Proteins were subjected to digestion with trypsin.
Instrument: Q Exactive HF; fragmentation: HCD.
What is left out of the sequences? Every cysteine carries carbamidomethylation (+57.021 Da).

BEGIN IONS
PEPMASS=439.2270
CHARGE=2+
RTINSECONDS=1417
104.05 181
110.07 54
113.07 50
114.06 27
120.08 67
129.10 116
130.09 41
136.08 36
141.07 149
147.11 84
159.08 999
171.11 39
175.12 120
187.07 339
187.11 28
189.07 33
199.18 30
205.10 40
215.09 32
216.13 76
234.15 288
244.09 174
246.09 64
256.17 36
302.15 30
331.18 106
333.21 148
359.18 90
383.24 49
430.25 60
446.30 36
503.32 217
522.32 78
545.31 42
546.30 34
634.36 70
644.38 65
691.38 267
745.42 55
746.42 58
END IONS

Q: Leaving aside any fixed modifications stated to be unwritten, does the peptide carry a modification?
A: Modifications to report: none.

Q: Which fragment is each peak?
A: y1 (147.11); y2 (234.15); y3 (333.21); y5 (503.32); y6 (634.36); y7 (691.38); b2 (187.07); b3 (244.09); y1-H2O (129.10); y1-NH3 (130.09); y2-H2O (216.13); a2 (159.08); internal GL (171.11); internal VS (187.11); internal GM (189.07); internal GMG (246.09); internal MGL (302.15); internal GMGL (359.18); M immonium (104.05)

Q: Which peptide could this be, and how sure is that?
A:
#1 DAGMGLVSK | high, 99%

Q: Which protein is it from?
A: Flagellar associated protein (CHLRE_14g614850v5, A0A2K3CXH6), residues 1218 to 1226.

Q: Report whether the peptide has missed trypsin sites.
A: None.